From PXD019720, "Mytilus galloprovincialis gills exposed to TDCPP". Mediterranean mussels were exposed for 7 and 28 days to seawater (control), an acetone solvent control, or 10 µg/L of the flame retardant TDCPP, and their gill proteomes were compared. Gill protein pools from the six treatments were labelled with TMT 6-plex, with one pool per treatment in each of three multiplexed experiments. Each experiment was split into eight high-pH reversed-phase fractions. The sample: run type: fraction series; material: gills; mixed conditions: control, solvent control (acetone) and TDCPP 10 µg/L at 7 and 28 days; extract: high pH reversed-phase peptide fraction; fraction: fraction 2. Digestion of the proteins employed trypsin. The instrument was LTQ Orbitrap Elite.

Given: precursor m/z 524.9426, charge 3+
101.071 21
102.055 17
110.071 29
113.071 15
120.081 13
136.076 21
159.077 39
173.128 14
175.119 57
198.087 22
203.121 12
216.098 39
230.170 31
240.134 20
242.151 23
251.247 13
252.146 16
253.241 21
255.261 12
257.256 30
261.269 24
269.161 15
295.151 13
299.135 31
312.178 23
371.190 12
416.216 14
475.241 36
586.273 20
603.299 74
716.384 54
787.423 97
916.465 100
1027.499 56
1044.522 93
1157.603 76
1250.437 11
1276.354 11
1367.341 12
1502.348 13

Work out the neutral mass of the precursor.
The value is 1571.806 Da, the product of (m/z − 1.00728) and 3.

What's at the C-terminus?
It is arginine (R).

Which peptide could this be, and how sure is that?
TGGTVLQEALQYHR
Reliability: 0.99

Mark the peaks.
ion	m/z
y(1)	175.119
y(2)	312.178
y(3)	475.241
y(4)	603.299
y(5)	716.384
y(6)	787.423
y(7)	916.465
y(8)	1044.522
y(9)	1157.603
b(2)	159.077
b(3)	216.098
b(5)	416.216
y(2)-17	295.151
y(4)-17	586.273
y(8)-17	1027.499
b(3)-18	198.087
b(4)-18	299.135
LQ internal	242.151
LQE internal	371.190
imm(Q)	101.071
imm(E)	102.055
imm(H)	110.071
imm(Y)	136.076

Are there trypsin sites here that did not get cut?
No missed sites.